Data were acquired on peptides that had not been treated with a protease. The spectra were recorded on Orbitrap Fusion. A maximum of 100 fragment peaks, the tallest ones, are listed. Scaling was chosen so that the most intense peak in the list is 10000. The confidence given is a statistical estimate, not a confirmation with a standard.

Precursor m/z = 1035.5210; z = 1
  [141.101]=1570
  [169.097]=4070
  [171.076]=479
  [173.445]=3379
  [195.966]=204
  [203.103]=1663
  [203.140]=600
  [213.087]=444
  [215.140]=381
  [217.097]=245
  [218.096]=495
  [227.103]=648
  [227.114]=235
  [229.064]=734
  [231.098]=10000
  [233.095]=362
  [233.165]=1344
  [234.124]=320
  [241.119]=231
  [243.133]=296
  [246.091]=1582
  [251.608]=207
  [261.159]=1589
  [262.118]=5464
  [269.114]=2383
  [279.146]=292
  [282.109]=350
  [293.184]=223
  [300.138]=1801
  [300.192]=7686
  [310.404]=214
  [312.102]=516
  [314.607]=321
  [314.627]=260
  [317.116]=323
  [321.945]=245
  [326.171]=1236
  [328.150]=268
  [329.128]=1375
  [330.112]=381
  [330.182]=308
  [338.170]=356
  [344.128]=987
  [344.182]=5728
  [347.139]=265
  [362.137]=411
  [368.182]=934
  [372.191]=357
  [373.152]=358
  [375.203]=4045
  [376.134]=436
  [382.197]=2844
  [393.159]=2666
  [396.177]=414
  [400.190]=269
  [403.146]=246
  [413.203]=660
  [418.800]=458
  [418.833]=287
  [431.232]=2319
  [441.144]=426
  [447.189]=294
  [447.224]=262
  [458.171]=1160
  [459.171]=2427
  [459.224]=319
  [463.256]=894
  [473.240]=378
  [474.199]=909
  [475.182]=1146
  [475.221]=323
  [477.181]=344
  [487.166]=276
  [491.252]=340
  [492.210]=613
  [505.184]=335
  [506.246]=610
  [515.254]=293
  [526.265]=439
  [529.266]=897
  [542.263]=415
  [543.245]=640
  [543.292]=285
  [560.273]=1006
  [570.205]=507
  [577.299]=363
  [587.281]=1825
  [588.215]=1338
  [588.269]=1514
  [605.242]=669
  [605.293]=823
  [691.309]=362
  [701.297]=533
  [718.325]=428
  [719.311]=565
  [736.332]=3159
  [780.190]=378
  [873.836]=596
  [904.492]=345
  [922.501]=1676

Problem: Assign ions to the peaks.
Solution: 231.098 [b2]; 300.192 [y3]; 344.182 [b3]; 375.203 [int(IFN)]; 736.332 [b6]; 393.159 [int(FNM)]; 431.232 [y4]; 587.281 [b5-H2O]; 300.138 [int(MPA)]; 203.103 [a2]; 588.269 [b5-NH3]; 463.256 [a4]; 605.293 [b5]; 506.246 [int(IFNM)]; 203.140 [y2]; 719.311 [b6-NH3]; 718.325 [b6-H2O]; 473.240 [b4-H2O]; 577.299 [a5]; 491.252 [b4]

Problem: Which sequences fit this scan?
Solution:
#1 TEIFNMPAI	near certain, 99%

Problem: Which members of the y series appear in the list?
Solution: y2, y3 and y4.

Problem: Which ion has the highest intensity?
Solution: That peak, m/z 231.098, is b2: the first 2 residues (TE), charge 1+.

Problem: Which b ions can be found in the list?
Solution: b2, b3, b4, b5 and b6.

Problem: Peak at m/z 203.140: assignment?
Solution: The ion y2 gives the peak at m/z 203.140; it corresponds to the last 2 residues (AI), charge 1+.